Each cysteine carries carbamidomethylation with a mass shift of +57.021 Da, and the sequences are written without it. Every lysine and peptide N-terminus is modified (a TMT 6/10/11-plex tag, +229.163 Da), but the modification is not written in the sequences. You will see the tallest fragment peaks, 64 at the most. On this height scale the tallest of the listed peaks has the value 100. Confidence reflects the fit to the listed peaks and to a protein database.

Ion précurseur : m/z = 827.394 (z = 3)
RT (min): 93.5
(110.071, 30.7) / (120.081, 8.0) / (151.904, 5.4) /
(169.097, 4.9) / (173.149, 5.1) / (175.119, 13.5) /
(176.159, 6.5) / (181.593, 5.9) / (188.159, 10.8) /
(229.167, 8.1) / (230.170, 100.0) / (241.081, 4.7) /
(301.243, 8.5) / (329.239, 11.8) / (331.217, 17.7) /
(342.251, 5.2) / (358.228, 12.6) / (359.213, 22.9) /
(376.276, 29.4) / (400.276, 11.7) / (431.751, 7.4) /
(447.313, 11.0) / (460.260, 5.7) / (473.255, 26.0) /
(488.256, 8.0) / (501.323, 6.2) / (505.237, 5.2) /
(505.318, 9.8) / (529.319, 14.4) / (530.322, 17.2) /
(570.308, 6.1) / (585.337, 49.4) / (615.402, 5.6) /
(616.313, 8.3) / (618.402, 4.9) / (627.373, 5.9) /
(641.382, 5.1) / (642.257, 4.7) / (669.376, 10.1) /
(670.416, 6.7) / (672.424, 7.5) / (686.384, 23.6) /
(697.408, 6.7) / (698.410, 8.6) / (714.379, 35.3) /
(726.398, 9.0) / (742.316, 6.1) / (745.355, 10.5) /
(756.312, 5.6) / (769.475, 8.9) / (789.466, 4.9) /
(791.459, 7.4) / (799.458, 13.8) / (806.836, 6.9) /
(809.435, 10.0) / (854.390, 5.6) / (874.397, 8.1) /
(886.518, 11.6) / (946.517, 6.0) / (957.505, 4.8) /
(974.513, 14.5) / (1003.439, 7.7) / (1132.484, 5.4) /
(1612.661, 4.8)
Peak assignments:
230.17 intact tag
331.22 a1
359.21 b1
376.28 y1
447.31 y2
460.26 a2
488.26 b2
501.32 y3-17
615.40 y4
616.31 b3
672.42 y5
745.36 b4
769.48 y6
874.40 b5
974.51 y8-17
1003.44 b6
1132.48 b7
Candidate sequences:
1. EEQEEEEEVEEAPGPAAK plus a sodium ion in place of a proton (+21.982 Da), site not determined | highly likely, 90%

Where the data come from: Taxonomy: Sus scrofa domesticus. Recorded for this sample: material: lung tissue; tmt mix: control and hydrogen sulfide inhalation lung samples; fraction: fraction 4. Cleaved with trypsin. For these measurements the instrument was Orbitrap Fusion Lumos and fragmentation was done by HCD.